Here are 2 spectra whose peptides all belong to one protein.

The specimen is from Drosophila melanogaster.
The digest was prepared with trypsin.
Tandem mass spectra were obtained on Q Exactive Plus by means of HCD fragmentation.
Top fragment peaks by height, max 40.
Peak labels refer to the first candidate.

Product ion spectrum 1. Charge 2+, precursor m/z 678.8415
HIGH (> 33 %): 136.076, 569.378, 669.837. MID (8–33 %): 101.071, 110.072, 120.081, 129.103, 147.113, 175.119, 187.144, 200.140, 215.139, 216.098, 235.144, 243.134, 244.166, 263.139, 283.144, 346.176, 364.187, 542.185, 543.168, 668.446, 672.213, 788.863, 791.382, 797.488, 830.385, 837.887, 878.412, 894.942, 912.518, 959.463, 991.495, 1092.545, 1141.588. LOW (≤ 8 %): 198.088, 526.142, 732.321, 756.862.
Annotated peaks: 101.071 is a1; 175.119 is y1; 198.088 is b2-H2O; 216.098 is b2; 542.185 is b5-H2O; 543.168 is b5-NH3; 569.378 is y5; 668.446 is y6; 669.837 is p-H2O++; 672.213 is b6-NH3; 797.488 is y7; 912.518 is y8; 1141.588 is y10
Top hit: QSDNDEVPALIR (0.99)

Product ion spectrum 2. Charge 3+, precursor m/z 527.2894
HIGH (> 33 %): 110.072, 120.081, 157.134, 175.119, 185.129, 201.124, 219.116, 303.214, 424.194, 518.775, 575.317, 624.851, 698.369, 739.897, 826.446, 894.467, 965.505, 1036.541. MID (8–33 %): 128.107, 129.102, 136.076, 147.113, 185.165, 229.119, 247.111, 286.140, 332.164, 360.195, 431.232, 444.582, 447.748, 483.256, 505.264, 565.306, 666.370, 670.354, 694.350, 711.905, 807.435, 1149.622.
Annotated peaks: 120.081 is immonium F; 157.134 is a2; 175.119 is y1; 185.129 is b2; 201.124 is int. SL; 219.116 is int. M(ox)V-CO; 247.111 is int. M(ox)V; 303.214 is y2; 332.164 is b3; 360.195 is int. LM(ox)V; 431.232 is b4; 483.256 is y8++; 518.775 is y9++; 565.306 is y4; 575.317 is y10++; 624.851 is y11++; 666.370 is y12-CH4SO++; 694.350 is y5; 698.369 is y12++; 807.435 is y6; 894.467 is y7; 965.505 is y8; 1036.541 is y9; 1149.622 is y10
Top hit: ALM(ox)VLAASLEFDKR (0.99)

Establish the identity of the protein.
RE14391p (Sec63, Q9VS57).

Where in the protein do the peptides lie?
ALMVLAASLEFDKR (248-261), QSDNDEVPALIR (270-281).

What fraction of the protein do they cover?
They account for 26 of the protein's 753 residues (3%).